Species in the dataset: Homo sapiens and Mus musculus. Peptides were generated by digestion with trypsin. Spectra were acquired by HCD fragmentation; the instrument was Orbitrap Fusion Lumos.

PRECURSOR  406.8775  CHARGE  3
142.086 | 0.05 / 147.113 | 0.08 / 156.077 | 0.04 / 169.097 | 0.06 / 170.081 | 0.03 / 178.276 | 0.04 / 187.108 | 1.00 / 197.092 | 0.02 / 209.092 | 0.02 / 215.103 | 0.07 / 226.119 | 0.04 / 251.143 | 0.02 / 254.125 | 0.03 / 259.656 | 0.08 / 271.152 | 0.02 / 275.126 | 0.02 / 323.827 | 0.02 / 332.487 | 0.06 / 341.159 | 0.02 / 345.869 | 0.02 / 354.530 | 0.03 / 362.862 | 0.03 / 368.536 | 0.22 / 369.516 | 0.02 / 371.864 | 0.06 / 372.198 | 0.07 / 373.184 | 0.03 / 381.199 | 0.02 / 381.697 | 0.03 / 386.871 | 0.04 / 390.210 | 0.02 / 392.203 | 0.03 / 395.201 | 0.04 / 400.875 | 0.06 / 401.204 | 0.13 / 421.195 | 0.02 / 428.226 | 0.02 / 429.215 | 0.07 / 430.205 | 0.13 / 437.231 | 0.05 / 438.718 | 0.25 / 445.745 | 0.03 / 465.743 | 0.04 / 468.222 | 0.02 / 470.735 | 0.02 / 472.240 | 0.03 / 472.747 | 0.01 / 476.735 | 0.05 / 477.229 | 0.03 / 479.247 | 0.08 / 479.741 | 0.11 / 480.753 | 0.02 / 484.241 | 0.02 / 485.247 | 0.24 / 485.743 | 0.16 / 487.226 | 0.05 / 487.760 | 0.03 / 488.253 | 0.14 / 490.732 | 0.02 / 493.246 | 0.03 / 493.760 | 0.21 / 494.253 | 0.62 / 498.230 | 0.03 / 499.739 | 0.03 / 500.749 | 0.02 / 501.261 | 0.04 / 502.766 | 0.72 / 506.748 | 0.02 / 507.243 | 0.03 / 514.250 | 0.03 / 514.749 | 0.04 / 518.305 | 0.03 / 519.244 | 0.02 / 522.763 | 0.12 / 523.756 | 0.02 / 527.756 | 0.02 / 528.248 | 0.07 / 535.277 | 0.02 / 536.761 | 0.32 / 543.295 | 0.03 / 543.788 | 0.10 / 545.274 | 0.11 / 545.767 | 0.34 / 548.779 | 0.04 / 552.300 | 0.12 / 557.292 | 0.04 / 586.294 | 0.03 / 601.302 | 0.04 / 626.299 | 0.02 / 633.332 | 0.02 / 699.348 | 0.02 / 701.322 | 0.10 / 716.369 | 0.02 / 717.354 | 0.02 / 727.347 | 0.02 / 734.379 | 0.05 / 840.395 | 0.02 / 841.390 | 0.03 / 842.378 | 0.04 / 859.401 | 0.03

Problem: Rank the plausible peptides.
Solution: DVNRTDRTNK
Posterior probability: 0.99

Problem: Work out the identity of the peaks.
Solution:
- y1, 147.113
- a2, 187.108
- b2-18, 197.092
- b2, 215.103
- y4-17^2, 251.143
- y4^2, 259.656
- NR internal, 271.152
- y9^3, 368.536
- NRT internal, 372.198
- RTD internal, 373.184
- precursor-18^3, 400.875
- precursor-17^3, 401.204
- b7^2, 429.215
- y7-17^2, 437.231
- y7^2, 445.745
- b4-17, 468.222
- b8-18^2, 470.735
- b8^2, 479.741
- b4, 485.247
- NRTD internal, 487.226
- y8-18^2, 493.760
- y8-17^2, 494.253
- y8^2, 502.766
- y4, 518.305
- b9-18^2, 527.756
- b9-17^2, 528.248
- b9^2, 536.761
- y9-18^2, 543.295
- y9-17^2, 543.788
- y9^2, 552.300
- b5, 586.294
- y5, 633.332
- b6, 701.322
- y6-18, 716.369
- y6-17, 717.354
- y6, 734.379
- b7-17, 840.395